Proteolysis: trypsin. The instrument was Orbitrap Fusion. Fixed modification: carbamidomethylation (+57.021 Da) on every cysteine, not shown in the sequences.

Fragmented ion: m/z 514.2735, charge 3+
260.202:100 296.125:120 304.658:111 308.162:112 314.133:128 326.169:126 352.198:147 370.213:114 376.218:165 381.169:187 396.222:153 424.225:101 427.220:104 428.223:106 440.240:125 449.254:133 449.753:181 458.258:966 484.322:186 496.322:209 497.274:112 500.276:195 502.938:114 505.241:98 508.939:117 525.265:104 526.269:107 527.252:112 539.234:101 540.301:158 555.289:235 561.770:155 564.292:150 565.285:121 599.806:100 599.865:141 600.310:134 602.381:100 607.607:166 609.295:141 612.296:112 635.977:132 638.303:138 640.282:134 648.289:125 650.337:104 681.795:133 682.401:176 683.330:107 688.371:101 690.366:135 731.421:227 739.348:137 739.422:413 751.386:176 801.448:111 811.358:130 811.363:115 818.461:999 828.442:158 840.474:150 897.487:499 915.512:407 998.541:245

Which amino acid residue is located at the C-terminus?
Lysine [K].

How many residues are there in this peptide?
Length: 14 residues.

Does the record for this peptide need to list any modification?
No.

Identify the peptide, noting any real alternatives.
QLTAETGTGWHVIK
Match confidence: 0.99

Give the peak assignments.
* 260.20 = y2
* 496.32 = y4
* 682.40 = y5
* 739.42 = y6
* 370.21 = y6(2+)
* 840.47 = y7
* 897.49 = y8
* 449.25 = y8(2+)
* 998.54 = y9
* 564.29 = y10(2+)
* 599.81 = y11(2+)
* 650.34 = y12(2+)
* 440.24 = y8-H2O(2+)
* 555.29 = y10-H2O(2+)
* 326.17 = b3-NH3
* 396.22 = b4-H2O
* 525.27 = b5-H2O
* 683.33 = b7-H2O
* 600.31 = y11(2+) iso1
Looks chimeric with: LPSELLTQK, 2+, precursor 514.80. Ions: y3 376.22, b4 427.22, b5 540.30, y5 602.38, y7 818.46, y8 915.51